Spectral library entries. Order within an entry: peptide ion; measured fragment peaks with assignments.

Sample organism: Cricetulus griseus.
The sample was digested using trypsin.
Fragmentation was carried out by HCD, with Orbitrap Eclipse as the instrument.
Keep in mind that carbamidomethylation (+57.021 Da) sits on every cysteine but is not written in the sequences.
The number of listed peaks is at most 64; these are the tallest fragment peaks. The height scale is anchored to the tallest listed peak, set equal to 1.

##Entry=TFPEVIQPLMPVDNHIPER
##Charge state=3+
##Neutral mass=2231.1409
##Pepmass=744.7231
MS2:
159.092 : 0.10
173.129 : 0.08
175.119 : 0.20 <y1>
181.628 : 0.18
183.149 : 0.09
185.165 : 0.18
199.108 : 0.21
201.124 : 0.29
211.144 : 0.23
213.160 : 0.13
221.129 : 0.82 <a2>
226.119 : 0.07
227.103 : 0.67
228.134 : 0.10
229.119 : 0.18
242.150 : 0.20
249.124 : 0.17 <b2>
314.675 : 0.09
326.172 : 0.78 <int. PEV>
341.219 : 0.09 <int. VIQ>
342.185 : 0.08 <int. PLM>
392.182 : 0.07
401.215 : 0.58 <y3>
411.261 : 0.14
439.256 : 0.24 <int. PEVI>
456.282 : 0.07
514.300 : 0.10 <y4>
538.779 : 0.39 <y9^2>
539.281 : 0.40 <y9^2 iso1>
567.315 : 0.34 <int. PEVIQ>
604.299 : 0.11 <y10^2>
604.801 : 0.17 <y10^2 iso1>
628.343 : 0.38
656.678 : 0.10
662.017 : 0.18 <y17^3>
662.351 : 0.81
709.367 : 0.60 <y12^2>
709.869 : 1.00 <y12^2 iso1>
728.362 : 0.11
736.379 : 0.07
764.391 : 0.23 <y13-H2O^2>
764.891 : 0.43 <y13-NH3^2>
765.391 : 0.52 <y13-NH3^2 iso1>
773.394 : 0.09 <y13^2>
773.896 : 0.14 <y13^2 iso1>
777.450 : 0.09
791.404 : 0.13
821.403 : 0.07
829.939 : 0.09 <y14^2>
830.443 : 0.13 <y14^2 iso1>
874.450 : 0.07
879.470 : 0.08 <y15^2>
879.975 : 0.14 <y15^2 iso1>
908.489 : 0.08
937.437 : 0.07
992.520 : 0.09 <y17^2>
993.022 : 0.28
1011.513 : 0.16
1076.550 : 0.85 <y9>
1207.591 : 0.11 <y10>
1208.591 : 0.14 <y10 iso1>
1247.602 : 0.08
1417.726 : 0.35 <y12>
1418.729 : 0.50 <y12 iso1>
//
Posterior probability: 0.98

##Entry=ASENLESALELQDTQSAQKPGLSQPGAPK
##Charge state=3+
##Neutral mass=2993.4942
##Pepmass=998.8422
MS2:
174.160 : 0.17
175.119 : 0.30
181.621 : 0.22
181.632 : 0.14
199.072 : 0.10
204.087 : 0.15
226.156 : 0.13 <y2-H2O>
228.135 : 0.11 <int. NL>
242.150 : 0.13 <int. LQ>
243.134 : 0.10 <int. LE>
244.093 : 0.14 <int. EN>
244.166 : 0.46 <y2>
270.109 : 0.14 <b3-H2O>
272.172 : 0.33
299.171 : 0.09 <y6^2>
331.126 : 0.14 <int. SEN>
357.178 : 0.14 <int. ENL>
383.194 : 0.12
384.152 : 0.08 <b4-H2O>
402.164 : 0.18 <b4>
444.211 : 0.12 <int. SENL>
469.278 : 0.62 <y5>
470.226 : 0.21
487.252 : 0.14 <a5>
497.237 : 0.14 <b5-H2O>
498.223 : 0.21 <b5-NH3>
515.248 : 0.32 <b5>
597.337 : 0.09 <y6>
609.254 : 0.08
627.264 : 0.13 <b6-NH3>
644.295 : 0.14 <b6>
683.314 : 0.09
684.371 : 0.08 <y7>
767.320 : 0.09
784.347 : 0.09 <b8-H2O>
787.856 : 0.08
797.934 : 0.19 <y16^2>
855.444 : 0.17 <y17^2>
861.434 : 0.08
919.477 : 0.19 <y18^2>
919.980 : 0.24 <y18^2 iso1>
951.529 : 1.00 <y10>
976.018 : 0.33 <y19^2>
976.522 : 0.45 <y19^2 iso1>
990.489 : 0.10
1040.541 : 0.49 <y20^2>
1071.511 : 0.09
1079.623 : 0.16 <y11>
1088.566 : 0.09 <y21-NH3^2>
1097.081 : 0.38 <y21^2>
1132.603 : 0.38 <y22^2>
1167.611 : 0.17 <y23-NH3^2>
1176.118 : 0.74 <y23^2>
1207.684 : 0.09 <y12>
1232.135 : 0.23 <y24-NH3^2>
1240.641 : 0.61 <y24^2>
1250.076 : 0.09
1278.724 : 0.12 <y13>
1297.181 : 0.17 <y25^2>
1354.697 : 0.09
1365.752 : 0.18 <y14>
1375.654 : 0.08
1645.740 : 0.10
1709.890 : 0.10 <y17>
//
Posterior probability: 0.99

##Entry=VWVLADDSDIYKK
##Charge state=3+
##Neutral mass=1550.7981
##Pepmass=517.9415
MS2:
130.065 : 0.03
132.081 : 0.03
147.113 : 0.04 <y1>
157.134 : 0.03
159.092 : 0.06 <imm(W)>
174.160 : 0.12
175.119 : 0.09
185.129 : 0.03
185.165 : 0.16
187.087 : 0.10
199.181 : 0.16
213.160 : 0.10
227.176 : 0.05
233.165 : 0.62
241.134 : 0.03
249.124 : 0.05
258.160 : 0.25 <a2>
261.160 : 0.21
275.208 : 0.03 <y2>
277.119 : 0.06
284.125 : 0.04
286.155 : 0.26 <b2>
288.203 : 0.05
385.224 : 0.03 <b3>
389.255 : 0.05
401.288 : 0.04
438.272 : 0.05 <y3>
447.271 : 0.72
460.755 : 0.04
461.257 : 0.07
464.748 : 0.04
472.325 : 0.03
473.327 : 0.05
492.238 : 0.03 <y8^2>
504.270 : 0.12
509.791 : 0.04
513.275 : 0.47
527.757 : 0.11 <y9^2>
551.356 : 0.03 <y4>
584.299 : 0.16 <y10^2>
586.368 : 0.03
587.371 : 0.05
633.833 : 0.16 <y11^2>
643.390 : 0.21
644.392 : 0.42
647.352 : 0.24
726.873 : 0.04 <y12^2>
753.415 : 0.06 <y6>
755.423 : 0.07
760.436 : 0.14
772.432 : 0.33
773.434 : 1.00
831.437 : 0.03
868.442 : 0.07 <y7>
907.504 : 0.16
919.500 : 0.03
920.503 : 0.21
921.505 : 0.30
928.489 : 0.09
983.468 : 0.16 <y8>
1007.531 : 0.04
1025.542 : 0.17
1054.506 : 0.33 <y9>
1167.589 : 0.12 <y10>
//
Posterior probability: 0.99

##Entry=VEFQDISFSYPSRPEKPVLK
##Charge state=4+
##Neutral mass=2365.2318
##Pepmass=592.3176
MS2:
165.103 : 0.04
201.124 : 0.21 <a2>
207.113 : 0.13 <int. SF-CO>
223.108 : 0.09
229.119 : 0.22 <b2>
235.108 : 0.07 <int. SF>
244.093 : 0.04 <int. QD>
244.166 : 0.03
259.108 : 0.04
260.198 : 0.08 <y2>
276.135 : 0.11 <int. FQ>
304.130 : 0.05 <int. SFS-H2O>
322.141 : 0.03 <int. SFS>
352.685 : 0.06
374.136 : 0.03
376.188 : 0.05 <b3>
384.237 : 0.08 <y10^3>
387.168 : 0.03
391.162 : 0.24 <int. FQD>
445.209 : 0.03
446.257 : 0.03
456.319 : 0.09 <y4>
476.252 : 0.03 <a4>
502.195 : 0.05
502.799 : 0.11
504.247 : 0.07 <b4>
511.805 : 0.03
520.205 : 0.05 <int. EFQD>
527.326 : 0.03 <y9^2>
566.848 : 0.06 <y10-H2O^2>
573.268 : 0.03
575.853 : 1.00 <y10^2>
584.331 : 0.03
601.263 : 0.03 <b5-H2O>
605.296 : 0.03
619.274 : 0.31 <b5>
633.290 : 0.03
636.853 : 0.03
657.384 : 0.35 <y11^2>
658.689 : 0.03
688.295 : 0.05
691.894 : 0.06 <y12-H2O^2>
700.900 : 0.88 <y12^2>
720.328 : 0.03
732.358 : 0.08 <b6>
765.427 : 0.05 <y13-H2O^2>
774.434 : 0.40 <y13^2>
795.412 : 0.03
801.379 : 0.08 <b7-H2O>
808.945 : 0.09 <y14-H2O^2>
810.511 : 0.03 <y7>
817.950 : 0.74 <y14^2>
819.391 : 0.05 <b7>
858.460 : 0.03
874.492 : 0.07 <y15^2>
891.506 : 0.05
923.000 : 0.03 <y16-H2O^2>
923.497 : 0.04 <y16-NH3^2>
932.006 : 0.16 <y16^2>
996.036 : 0.03 <y17^2>
1004.591 : 0.10
1011.490 : 0.03
1035.480 : 0.03 <b9-H2O>
1150.696 : 0.05 <y10>
//
Posterior probability: 0.99

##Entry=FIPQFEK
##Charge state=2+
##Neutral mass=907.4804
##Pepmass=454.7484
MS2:
101.071 : 0.02 <imm(Q)>
102.055 : 0.02 <imm(E)>
104.053 : 0.03
110.072 : 0.03
115.087 : 0.02
120.081 : 0.50 <imm(F)>
127.087 : 0.04
129.102 : 0.15 <y1-H2O>
130.065 : 0.02
130.086 : 0.05 <y1-NH3>
136.076 : 0.06
143.118 : 0.06
147.113 : 0.12 <y1>
155.082 : 0.02
157.134 : 0.03
159.092 : 0.02
169.134 : 0.02
171.113 : 0.02
173.129 : 0.03
175.119 : 0.06
180.102 : 0.02
183.149 : 0.01
185.165 : 0.02
187.144 : 0.08
197.129 : 0.02
198.124 : 0.03 <int. PQ-CO>
199.181 : 0.05
201.124 : 0.04
215.139 : 0.04
217.137 : 0.03
226.119 : 0.19 <int. PQ>
229.119 : 0.02
233.165 : 0.86 <a2>
258.145 : 0.02 <y2-H2O>
261.160 : 0.10 <b2>
276.156 : 0.02 <y2>
277.119 : 0.02 <int. FE>
288.204 : 0.02
316.159 : 0.02 <y5-NH3^2>
324.672 : 0.36 <y5^2>
373.188 : 0.12 <int. PQF>
423.225 : 0.24 <y3>
474.235 : 0.03
502.230 : 0.13 <int. PQFE>
520.241 : 0.04
533.274 : 0.02 <y4-H2O>
534.258 : 0.04 <y4-NH3>
551.283 : 0.07 <y4>
561.777 : 0.02
568.786 : 0.02
613.298 : 0.04
616.801 : 0.02
617.292 : 0.03
624.288 : 0.02
630.325 : 0.03 <y5-H2O>
639.355 : 0.02
647.356 : 0.03
648.336 : 1.00 <y5>
694.323 : 0.02
723.386 : 0.04
737.374 : 0.03
751.388 : 0.02
754.414 : 0.03
776.412 : 0.02
//
Posterior probability: 0.99